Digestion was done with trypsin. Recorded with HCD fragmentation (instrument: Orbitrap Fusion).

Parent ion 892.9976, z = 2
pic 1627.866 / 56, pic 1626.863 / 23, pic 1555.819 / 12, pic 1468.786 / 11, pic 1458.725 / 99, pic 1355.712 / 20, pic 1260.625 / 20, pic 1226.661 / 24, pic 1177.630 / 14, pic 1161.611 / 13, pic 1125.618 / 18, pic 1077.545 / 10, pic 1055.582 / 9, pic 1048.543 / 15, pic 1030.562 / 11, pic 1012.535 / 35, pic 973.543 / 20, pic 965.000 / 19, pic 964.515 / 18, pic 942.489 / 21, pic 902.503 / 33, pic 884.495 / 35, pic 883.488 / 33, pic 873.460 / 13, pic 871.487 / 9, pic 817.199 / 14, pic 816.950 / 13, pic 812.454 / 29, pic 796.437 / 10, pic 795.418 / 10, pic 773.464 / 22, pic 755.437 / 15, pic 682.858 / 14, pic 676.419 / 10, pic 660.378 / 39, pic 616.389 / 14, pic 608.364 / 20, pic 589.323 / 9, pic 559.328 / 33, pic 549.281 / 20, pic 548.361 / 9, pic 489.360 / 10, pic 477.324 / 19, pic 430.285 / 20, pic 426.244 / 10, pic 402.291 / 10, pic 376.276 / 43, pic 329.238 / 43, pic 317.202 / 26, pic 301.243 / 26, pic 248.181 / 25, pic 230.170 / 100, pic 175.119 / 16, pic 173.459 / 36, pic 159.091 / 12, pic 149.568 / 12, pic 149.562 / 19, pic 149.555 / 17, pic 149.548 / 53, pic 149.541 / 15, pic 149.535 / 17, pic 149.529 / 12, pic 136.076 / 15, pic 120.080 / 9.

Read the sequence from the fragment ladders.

Precursor: m/z 892.9976; charge: 2+; neutral mass: 1783.981 Da.

Reading the y ions from the C-terminus, with water plus a proton (19.018) as the start:
y1 376.276: +357.258 = K(+229.16)
y2 477.324: +101.048 = T
y3 608.364: +131.040 = M
y4 755.437: +147.073 = F
y5 812.454: +57.017 = G
y6 883.488: +71.034 = A
y7 1012.535: +129.047 = E
y8 1125.618: +113.083 = L/I
y9 1226.661: +101.043 = T
y10 1355.712: +129.051 = E
y11 1468.786: +113.074 = L/I
Between the last y ion and the whole peptide (MH+): 316.20 = S with the terminal +229.16

Here is the b series, read from the N-terminus and starting from a proton (1.007):
b1 317.202: +316.195 = S with the terminal +229.16
b2 430.285: +113.083 = L/I
b3 559.328: +129.043 = E
b4 660.378: +101.050 = T
b5 773.464: +113.086 = L/I
b6 902.503: +129.039 = E
b7 973.543: +71.040 = A
b8 1030.562: +57.019 = G
b9 1177.630: +147.068 = F
Step from the final b ion to the whole peptide (MH+ - H2O): 589.35 = an unassigned stretch

Assigned peptide [TMT6plex]-SIETIEAGFMTK[TMT6plex], theoretical mass 1783.980 Da. The masses do not tell L from I, so that choice is not read from the ladders.

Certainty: 0.99
Labelled peaks:
F immonium: 120.08
cleaved tag: 230.17
b_1: 317.20
y_1: 376.28
a_2: 402.29
b_2: 430.29
y_2: 477.32
b_3: 559.33
y_3: 608.36
b_4: 660.38
y_4: 755.44
b_5: 773.46
y_5: 812.45
y_6: 883.49
y_6+i: 884.50
b_6: 902.50
b_7: 973.54
y_7: 1012.54
b_8: 1030.56
y_8: 1125.62
b_9: 1177.63
y_9: 1226.66
y_10: 1355.71
y_11: 1468.79